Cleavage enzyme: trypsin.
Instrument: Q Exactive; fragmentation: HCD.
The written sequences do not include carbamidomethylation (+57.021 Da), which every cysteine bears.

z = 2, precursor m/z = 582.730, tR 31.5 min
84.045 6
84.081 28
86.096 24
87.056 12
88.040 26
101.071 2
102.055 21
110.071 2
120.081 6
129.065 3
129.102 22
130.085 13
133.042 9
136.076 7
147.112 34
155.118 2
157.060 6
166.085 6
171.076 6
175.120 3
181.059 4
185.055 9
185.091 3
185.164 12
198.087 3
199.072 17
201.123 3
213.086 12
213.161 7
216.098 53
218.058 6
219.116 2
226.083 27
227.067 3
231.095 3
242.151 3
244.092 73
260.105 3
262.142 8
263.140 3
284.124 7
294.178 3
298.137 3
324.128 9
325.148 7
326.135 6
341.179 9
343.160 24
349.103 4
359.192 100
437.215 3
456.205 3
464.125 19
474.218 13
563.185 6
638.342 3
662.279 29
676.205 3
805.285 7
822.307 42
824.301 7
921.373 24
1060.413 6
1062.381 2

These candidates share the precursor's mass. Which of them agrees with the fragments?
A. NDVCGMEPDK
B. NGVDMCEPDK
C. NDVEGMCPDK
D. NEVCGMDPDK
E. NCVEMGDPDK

Result: D, NEVCGMDPDK.

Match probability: 99%
Peak assignments: 84.045 = imm. E-H2O; 84.081 = imm. K-NH3; 87.056 = a1; 88.040 = imm. D; 102.055 = imm. E; 129.102 = y1-H2O; 130.085 = y1-NH3; 133.042 = imm. C(cam); 147.112 = y1; 185.091 = internal DP-CO; 213.086 = internal DP; 216.098 = a2; 218.058 = internal CG; 226.083 = b2-H2O; 227.067 = b2-NH3; 244.092 = b2; 260.105 = internal VC; 262.142 = y2; 325.148 = b3-H2O; 326.135 = b3-NH3; 341.179 = y3-H2O; 343.160 = b3; 359.192 = y3; 456.205 = y4-H2O; 464.125 = internal CGMD; 474.218 = y4; 662.279 = y6; 805.285 = y7-NH3; 822.307 = y7; 921.373 = y8